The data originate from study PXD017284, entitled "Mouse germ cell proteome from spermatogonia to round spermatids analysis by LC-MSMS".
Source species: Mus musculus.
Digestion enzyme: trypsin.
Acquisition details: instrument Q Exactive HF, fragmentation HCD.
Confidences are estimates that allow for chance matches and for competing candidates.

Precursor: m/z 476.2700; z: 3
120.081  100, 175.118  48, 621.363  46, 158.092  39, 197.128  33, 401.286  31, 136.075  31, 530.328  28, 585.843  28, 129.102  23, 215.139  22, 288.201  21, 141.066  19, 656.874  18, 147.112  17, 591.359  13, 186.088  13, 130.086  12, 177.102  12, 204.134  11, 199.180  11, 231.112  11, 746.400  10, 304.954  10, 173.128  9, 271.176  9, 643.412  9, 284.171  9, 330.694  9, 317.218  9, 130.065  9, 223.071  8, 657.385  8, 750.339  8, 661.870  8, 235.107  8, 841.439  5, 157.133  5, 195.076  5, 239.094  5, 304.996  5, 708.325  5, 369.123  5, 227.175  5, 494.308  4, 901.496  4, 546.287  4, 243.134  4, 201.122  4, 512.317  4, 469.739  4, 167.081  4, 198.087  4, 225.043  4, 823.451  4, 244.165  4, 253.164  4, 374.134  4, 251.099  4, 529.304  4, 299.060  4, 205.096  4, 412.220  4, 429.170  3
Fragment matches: y1 +R = 175.118, y2 +L = 288.201, y3 +L = 401.286, y4 +E = 530.328, y5 +L = 643.412, y7 +EE = 901.496, y8^2 +R = 529.304, y9^2 +L = 585.843, y10^2 +A = 621.363, y11^2 +A = 656.874, b2 +NA = 186.088, y2-17 = 271.176, y4-18 = 512.317, a2 = 158.092
Putative peptide: NAALREELELLR
Probability correct: 99%
Modified residues: none
Chemical formula: C61H107N19O20
Matched intensity: 37%
Bond coverage: 10 of 11
From protein: Outer dynein arm-docking complex subunit 1 (Odad1, Q3UX62)
Residues: 137-148
Order not shown by the fragments: none